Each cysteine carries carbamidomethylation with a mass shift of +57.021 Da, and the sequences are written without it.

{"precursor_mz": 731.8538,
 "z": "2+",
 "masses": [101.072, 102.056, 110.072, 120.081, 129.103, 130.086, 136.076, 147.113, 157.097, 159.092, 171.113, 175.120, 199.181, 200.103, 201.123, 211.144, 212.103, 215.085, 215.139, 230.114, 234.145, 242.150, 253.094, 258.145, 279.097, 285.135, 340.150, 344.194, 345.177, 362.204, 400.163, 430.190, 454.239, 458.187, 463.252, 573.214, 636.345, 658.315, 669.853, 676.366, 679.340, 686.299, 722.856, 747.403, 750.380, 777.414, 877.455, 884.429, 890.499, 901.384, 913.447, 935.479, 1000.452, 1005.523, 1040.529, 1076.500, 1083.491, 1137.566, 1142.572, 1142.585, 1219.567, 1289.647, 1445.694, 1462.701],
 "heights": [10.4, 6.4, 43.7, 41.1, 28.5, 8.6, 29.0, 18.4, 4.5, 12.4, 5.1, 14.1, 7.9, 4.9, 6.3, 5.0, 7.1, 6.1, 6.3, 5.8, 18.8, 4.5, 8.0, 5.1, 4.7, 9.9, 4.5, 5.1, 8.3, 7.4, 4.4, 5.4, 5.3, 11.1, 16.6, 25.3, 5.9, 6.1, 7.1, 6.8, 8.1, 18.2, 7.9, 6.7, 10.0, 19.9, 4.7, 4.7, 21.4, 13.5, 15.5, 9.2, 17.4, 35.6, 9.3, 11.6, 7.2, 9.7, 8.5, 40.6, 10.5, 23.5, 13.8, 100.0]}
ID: [+42.0106]-MFHDLTNVTQSK
Confidence: 0.99
Not ruled out: none
Modifications: acetylation on the N-terminus | Calculated monoisotopic mass: 1461.6922 Da | Explained intensity: 70% | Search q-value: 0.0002 | Source protein: PSP1 C-terminal domain-containing protein (Tb11.01.6380, Q381W0) | Protein positions: 1-12 | Measured neutral mass: 1461.693 Da | Order not fixed by the main ion series: none
Labelled peaks:
101.07 → immonium Q
110.07 → immonium H
120.08 → immonium F
129.10 → y1-H2O
130.09 → y1-NH3
147.11 → y1
201.12 → int(VT)
212.10 → int(TQ-H2O)
215.14 → int(LT)
230.11 → int(TQ)
234.15 → y2
253.09 → int(HD)
285.14 → int(FH)
344.19 → y3-H2O
345.18 → y3-NH3
362.20 → y3
400.16 → int(FHD)
430.19 → a3
458.19 → b3
463.25 → y4
573.21 → b4
676.37 → y6
686.30 → b5
722.86 → parent-H2O++
777.41 → y7
890.50 → y8
901.38 → b7
1000.45 → b8
1005.52 → y9
1083.49 → b9-H2O
1142.59 → y10
1289.65 → y11
1462.70 → parent

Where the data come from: Organism: Trypanosoma brucei. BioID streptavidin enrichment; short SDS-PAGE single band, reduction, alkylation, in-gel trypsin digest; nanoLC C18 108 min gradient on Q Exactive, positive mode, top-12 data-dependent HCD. Sample details: material: cells; time: bloodstream form. Digestion protease: trypsin. Instrument for these spectra: Q Exactive. Peaks come from MaxQuant's processed lists, in which most multiply charged fragments are given as 1+.